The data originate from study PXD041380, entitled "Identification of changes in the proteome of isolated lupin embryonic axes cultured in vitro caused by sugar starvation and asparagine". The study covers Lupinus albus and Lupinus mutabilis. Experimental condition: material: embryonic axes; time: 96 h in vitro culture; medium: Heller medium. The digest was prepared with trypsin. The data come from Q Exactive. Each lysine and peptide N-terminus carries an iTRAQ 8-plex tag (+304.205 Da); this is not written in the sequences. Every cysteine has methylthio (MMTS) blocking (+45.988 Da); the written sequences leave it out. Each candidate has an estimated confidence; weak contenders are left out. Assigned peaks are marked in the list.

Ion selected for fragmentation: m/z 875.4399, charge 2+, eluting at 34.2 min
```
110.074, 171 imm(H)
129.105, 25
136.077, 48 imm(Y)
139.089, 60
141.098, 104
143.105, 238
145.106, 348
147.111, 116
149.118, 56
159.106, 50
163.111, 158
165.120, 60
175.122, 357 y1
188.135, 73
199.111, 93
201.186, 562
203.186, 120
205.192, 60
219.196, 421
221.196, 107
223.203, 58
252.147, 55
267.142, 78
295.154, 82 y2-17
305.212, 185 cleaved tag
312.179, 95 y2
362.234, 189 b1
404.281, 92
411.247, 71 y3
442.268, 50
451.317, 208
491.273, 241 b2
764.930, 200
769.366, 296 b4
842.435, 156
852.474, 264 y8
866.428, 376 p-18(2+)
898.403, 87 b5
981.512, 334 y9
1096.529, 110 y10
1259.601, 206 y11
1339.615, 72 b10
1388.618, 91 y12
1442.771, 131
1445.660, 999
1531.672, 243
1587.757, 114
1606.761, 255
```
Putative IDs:
  GEYDESGPSIVHR: 0.99
Formula: C68[13C]7H116N21[15N]O26; Calculated mass: 1748.8636 Da; Precursor error: +0.9 ppm; Matched intensity: 38%; Cleavages seen: 8 of 12